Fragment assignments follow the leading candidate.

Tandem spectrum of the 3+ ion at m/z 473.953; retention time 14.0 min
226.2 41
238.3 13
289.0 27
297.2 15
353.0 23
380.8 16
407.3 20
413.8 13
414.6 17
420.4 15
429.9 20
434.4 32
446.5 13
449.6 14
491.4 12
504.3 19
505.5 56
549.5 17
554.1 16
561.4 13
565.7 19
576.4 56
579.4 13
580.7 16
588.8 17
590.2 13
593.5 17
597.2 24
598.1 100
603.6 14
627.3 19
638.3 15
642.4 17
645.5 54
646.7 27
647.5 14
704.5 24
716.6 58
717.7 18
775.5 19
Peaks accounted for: 226.2 y2 +AK(+8) | 645.5 y6 | 716.6 y7 +A | 238.3 b2 +AR(+10) | 434.4 b4 +PV | 505.5 b5 +A | 576.4 b6 +A | 289.0 b6²⁺ | 704.5 b7 +Q | 353.0 b7²⁺ | 775.5 b8 +A | 598.1 b12²⁺ | 646.7 y6 M+1 | 717.7 y7 M+1
Leading candidate: AR(+10)PVAAQAGK(+8)PEAK(+8)
Probability: 99%
Calculated mass: 1418.8204 Da
Matched intensity: 57%
Bond coverage: 7 of 13
Organism: Mus musculus

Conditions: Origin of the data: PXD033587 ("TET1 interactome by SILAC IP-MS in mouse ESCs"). Derived from Mus musculus. The study asks whether TET1 has catalytic activity-independent functions at bivalent genes in mouse embryonic stem cells by mapping its protein interactome. FLAG-tagged TET1 immunoprecipitates were compared with empty-vector immunoprecipitates by SILAC, in two label-swapped biological replicates. Experimental condition: material: embryonic stem cells; silac mix: empty vector IP (light) vs Tet1 FLAG IP (heavy). Enzyme used for proteolysis: trypsin. Spectra from LTQ Orbitrap Velos, fragmentation method CID. Fragment tolerance: 0.5 m/z.